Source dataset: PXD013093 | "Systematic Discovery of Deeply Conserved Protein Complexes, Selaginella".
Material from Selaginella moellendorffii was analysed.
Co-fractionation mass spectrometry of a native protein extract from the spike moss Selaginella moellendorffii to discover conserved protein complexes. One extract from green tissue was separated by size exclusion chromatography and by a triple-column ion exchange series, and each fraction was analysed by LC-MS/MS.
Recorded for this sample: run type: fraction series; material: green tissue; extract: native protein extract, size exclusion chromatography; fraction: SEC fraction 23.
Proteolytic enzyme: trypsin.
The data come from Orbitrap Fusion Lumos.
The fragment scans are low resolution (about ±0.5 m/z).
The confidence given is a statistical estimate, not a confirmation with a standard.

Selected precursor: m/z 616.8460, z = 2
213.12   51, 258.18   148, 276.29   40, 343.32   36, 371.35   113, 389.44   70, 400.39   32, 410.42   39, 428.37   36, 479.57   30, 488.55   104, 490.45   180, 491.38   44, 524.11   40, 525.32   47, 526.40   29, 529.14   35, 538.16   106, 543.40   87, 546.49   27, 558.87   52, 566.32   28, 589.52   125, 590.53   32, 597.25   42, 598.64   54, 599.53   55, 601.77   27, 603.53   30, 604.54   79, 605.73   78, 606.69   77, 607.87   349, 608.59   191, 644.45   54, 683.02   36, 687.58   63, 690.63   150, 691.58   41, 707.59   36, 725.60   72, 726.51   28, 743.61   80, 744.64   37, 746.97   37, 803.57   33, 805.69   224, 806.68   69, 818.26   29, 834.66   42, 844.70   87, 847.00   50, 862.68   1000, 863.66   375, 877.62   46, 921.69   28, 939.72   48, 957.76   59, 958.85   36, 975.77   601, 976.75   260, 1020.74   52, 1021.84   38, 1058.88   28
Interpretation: TGVLGDTVTITR, 0.99
Mods: none
Elemental formula: C52H93N15O19
Theoretical neutral mass: 1231.6772 Da
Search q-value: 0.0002
From protein: Large ribosomal subunit protein eL22 (SELMODRAFT_270704, D8RB37)
Residues: 54-65
Interpreted peaks:
y8 862.68
y9 975.77
y8 isotope 863.66
p-18^2 607.87
y9 isotope 976.75
y7 805.69
y4 490.45
y6 690.63
y5 589.52
b4 371.35
y10^2 538.16
y9^2 488.55
b6 543.40
b9 or y8-18 844.70
b8 743.61
b8-18 725.60
y3 389.44
y7 isotope 806.68
b7 644.45
b10-18 939.72
y4 isotope 491.38
y6 isotope 691.58
y2 276.29
b5-18 410.42
b8 isotope 744.64
b5 428.37
a5 400.39
y5 isotope 590.53
b11 1058.88
b8-18 isotope 726.51